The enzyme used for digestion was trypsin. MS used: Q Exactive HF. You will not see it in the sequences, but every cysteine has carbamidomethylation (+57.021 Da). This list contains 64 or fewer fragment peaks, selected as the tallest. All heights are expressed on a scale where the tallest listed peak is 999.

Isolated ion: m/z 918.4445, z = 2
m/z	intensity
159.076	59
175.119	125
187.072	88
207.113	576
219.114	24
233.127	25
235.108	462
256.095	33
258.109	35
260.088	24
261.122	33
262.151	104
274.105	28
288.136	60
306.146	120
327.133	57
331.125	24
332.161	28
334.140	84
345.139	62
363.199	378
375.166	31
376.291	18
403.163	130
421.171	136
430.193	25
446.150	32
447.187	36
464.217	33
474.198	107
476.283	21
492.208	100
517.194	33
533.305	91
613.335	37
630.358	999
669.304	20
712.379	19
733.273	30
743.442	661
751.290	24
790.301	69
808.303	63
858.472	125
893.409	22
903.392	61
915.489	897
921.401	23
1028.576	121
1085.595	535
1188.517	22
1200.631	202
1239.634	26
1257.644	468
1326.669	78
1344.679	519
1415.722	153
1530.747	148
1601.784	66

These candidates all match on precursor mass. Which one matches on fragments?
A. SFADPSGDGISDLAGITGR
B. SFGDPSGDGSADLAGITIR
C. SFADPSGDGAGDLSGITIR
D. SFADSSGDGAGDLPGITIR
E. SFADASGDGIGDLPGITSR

SFADASGDGIGDLPGITSR, option E. Match counts for b and y ions: 7 for A, 3 for B, 7 for C, 7 for D and 24 for E.

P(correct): 99%
Assigned peaks: 159.076 internal AS, 175.119 y1, 187.072 internal AD, 207.113 a2, 219.114 internal FA, 235.108 b2, 256.095 internal DAS-H2O, 258.109 internal ADA, 260.088 internal SGD, 262.151 y2, 274.105 internal DAS, 288.136 b3-H2O, 306.146 b3, 331.125 internal DASG, 334.140 internal FAD, 345.139 internal ADAS, 363.199 y3, 403.163 b4-H2O, 421.171 b4, 464.217 a5, 474.198 b5-H2O, 476.283 y4, 492.208 b5, 533.305 y5, 613.335 y6-NH3, 630.358 y6, 733.273 b8-H2O, 743.442 y7, 751.290 b8, 790.301 b9-H2O, 808.303 b9, 858.472 y8, 903.392 b10-H2O, 915.489 y9, 921.401 b10, 1028.576 y10, 1085.595 y11, 1188.517 b13-H2O, 1200.631 y12, 1239.634 y13-H2O, 1257.644 y13, 1326.669 y14-H2O, 1344.679 y14, 1415.722 y15, 1530.747 y16, 1601.784 y17